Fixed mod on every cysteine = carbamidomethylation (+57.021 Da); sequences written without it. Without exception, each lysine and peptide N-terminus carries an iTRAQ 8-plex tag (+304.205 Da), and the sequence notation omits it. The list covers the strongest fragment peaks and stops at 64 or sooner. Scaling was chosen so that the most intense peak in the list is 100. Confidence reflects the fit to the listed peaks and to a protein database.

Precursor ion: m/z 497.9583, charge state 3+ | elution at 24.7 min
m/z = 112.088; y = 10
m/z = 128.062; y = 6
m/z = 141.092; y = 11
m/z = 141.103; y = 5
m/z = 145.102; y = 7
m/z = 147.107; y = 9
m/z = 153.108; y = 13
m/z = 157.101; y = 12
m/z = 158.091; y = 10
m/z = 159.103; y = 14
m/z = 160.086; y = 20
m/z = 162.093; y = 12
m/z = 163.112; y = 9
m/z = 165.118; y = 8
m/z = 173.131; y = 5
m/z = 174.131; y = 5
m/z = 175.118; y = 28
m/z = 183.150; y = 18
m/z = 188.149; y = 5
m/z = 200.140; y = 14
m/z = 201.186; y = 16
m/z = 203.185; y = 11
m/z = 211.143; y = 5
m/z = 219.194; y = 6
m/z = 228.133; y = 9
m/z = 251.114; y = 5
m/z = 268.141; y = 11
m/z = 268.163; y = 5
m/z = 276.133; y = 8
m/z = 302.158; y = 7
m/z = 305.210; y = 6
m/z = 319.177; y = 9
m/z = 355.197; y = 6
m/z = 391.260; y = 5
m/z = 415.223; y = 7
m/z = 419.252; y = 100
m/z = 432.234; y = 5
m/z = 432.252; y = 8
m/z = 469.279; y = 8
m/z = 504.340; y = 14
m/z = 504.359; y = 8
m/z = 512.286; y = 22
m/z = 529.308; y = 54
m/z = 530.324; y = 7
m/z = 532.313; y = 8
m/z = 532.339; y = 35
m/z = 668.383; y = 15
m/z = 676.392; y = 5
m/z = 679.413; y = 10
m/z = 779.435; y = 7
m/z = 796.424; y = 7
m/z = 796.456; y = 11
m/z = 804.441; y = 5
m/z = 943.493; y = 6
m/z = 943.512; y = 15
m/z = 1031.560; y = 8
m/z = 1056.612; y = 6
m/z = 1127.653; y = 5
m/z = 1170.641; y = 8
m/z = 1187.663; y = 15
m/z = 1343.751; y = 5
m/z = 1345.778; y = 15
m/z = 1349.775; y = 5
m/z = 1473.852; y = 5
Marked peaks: y1 = 175.118, y3 = 319.177, y4 = 432.252, y5 = 529.308, b1 = 419.252, b2 = 532.339, b3 = 679.413, y1-NH3 = 158.091, y4-NH3 = 415.223, y5-NH3 = 512.286, y6-NH3 = 668.383, y7-NH3 = 796.456, y8-NH3 = 943.512, y9-NH3 = 1056.612, a1 = 391.260, a2 = 504.340, int PL-CO = 183.150, int PL = 211.143, int PLG = 268.163, int FQ = 276.133, int PLGS = 355.197, int FQR = 432.234, imm(R-NH3) = 112.088, whole tag = 305.210
Ranked matches:
- NIFQRPLGSR - confident, 99%
PTMs: only the fixed ones
Chemical formula: C59[13C]7H110N21[15N]O17
Error: -6.3 ppm
Intensity explained: 54%
Bonds covered: 7 of 9
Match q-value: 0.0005
Protein's organism: Mus musculus
Observed mass: 1490.853 Da

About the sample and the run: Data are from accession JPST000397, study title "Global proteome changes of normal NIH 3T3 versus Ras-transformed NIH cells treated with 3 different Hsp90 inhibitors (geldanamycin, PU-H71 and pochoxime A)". The sample comes from Mus musculus. Conditions of this sample: material: cultured fibroblast cells; time: 24 h treatment; medium: DMEM with 10% fetal bovine serum; mixed in run: normal NIH-3T3 and Ras-transformed NIH-3T3 cells treated with vehicle (DMSO), geldanamycin, PU-H71 or pochoxime A. The proteins were cleaved with trypsin. Acquisition was done on TripleTOF 5600.